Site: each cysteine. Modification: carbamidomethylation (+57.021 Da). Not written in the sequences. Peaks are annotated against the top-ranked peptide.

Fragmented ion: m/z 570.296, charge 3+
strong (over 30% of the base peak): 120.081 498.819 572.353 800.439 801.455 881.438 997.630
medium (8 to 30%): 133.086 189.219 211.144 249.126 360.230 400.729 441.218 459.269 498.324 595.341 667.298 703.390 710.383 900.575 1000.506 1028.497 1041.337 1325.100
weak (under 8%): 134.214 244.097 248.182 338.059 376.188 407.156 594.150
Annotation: 120.081 imm. F, 376.188 internal-DIF, 400.729 y7++, 407.156 b3, 459.269 y4, 572.353 y5, 667.298 b5, 703.390 y6, 800.439 y7
Shortlist:
1. YQDIFLEPMLNGLR (90%)
Elemental formula: C78H121N19O22S; Backbone bonds with an ion: 6 of 13; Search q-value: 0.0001; Neutral mass: 1707.866 Da

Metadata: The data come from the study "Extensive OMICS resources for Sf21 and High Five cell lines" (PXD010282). The study's record names Spodoptera frugiperda and Trichoplusia ni. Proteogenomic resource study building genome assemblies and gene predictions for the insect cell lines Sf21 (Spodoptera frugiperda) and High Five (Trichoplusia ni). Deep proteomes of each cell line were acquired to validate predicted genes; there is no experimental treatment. Recorded for this sample: strain: High Five; material: cells; extract: tryptic peptides, high pH reversed-phase prefractionated; method: MaxQuant Andromeda peak list, HCD FTMS. Digestion: trypsin. Fragment m/z values are singly charged equivalents where a charge could be assigned, and as recorded otherwise.